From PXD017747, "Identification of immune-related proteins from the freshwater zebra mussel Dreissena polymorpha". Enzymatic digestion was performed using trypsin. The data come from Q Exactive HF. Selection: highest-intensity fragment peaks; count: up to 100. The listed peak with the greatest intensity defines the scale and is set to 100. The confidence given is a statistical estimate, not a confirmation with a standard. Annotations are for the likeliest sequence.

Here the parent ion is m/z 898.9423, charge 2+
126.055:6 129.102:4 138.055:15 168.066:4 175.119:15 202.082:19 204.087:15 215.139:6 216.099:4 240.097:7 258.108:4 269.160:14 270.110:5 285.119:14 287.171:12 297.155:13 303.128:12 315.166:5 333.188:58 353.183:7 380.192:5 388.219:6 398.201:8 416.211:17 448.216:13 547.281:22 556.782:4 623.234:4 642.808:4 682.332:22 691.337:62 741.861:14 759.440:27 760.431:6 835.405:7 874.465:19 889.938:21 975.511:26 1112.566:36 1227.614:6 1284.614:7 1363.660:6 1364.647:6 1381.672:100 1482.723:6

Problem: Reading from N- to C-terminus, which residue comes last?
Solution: R, that is, arginine.

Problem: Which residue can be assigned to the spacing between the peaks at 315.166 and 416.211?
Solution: Observed difference: 101.045. Matching residue: threonine (T). Residue mass: 101.048.

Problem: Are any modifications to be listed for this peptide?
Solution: The answer is no.

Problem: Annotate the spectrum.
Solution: 175.119 -> y1 | 333.188 -> y3 | 448.216 -> y4 | 547.281 -> y5 | 759.440 -> y7 | 874.465 -> y8 | 975.511 -> y9 | 1112.566 -> y10 | 556.782 -> y10^2 | 1227.614 -> y11 | 1284.614 -> y12 | 642.808 -> y12^2 | 1381.672 -> y13 | 691.337 -> y13^2 | 1482.723 -> y14 | 741.861 -> y14^2 | 202.082 -> b3 | 315.166 -> b4 | 416.211 -> b5 | 1363.660 -> y13-H2O | 1364.647 -> y13-NH3 | 682.332 -> y13-H2O^2 | 297.155 -> b4-H2O | 398.201 -> b5-H2O | 287.171 -> a4 | 388.219 -> a5 | 889.938 -> precursor-H2O^2 | 215.139 -> int LT | 270.110 -> int PGD

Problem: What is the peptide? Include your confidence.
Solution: GGSLTPGDHTDLVVDSAR
Certainty: high

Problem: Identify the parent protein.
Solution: Uncharacterized protein (DPMN_107573, A0A9D4QJZ5), residues 68 to 85; it is shared, with other genes numbering 1.

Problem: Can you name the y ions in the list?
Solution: y1, y3, y4, y5, y7, y8, y9, y10, y11, y12, y13 and y14.

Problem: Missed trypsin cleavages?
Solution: None.